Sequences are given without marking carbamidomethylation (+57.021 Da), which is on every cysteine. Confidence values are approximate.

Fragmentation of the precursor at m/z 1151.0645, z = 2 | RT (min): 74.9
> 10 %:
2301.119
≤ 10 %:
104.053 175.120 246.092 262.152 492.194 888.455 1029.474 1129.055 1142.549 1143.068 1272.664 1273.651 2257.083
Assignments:
175.120  y1 +R
262.152  y2 +S
888.455  y8
1272.664  y12
246.092  b2 +MN
1029.474  b9
1142.549  b10 +I
492.194  b4-H2O
2301.119  p
104.053  imm. M
Likeliest peptide: MNYTVIGLDIAAENLQAAESR and a sodium ion in place of a proton (+21.982 Da), position not fixed by the fragments [40%] / another sequence or form [60%]
Measured neutral mass: 2300.114 Da

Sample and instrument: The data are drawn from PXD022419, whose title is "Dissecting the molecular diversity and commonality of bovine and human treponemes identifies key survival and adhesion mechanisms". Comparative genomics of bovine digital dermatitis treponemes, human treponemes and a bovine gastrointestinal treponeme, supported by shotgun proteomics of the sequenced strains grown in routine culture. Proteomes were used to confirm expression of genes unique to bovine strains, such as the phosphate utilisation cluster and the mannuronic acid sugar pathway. Enzyme: trypsin. Instrument = Q Exactive.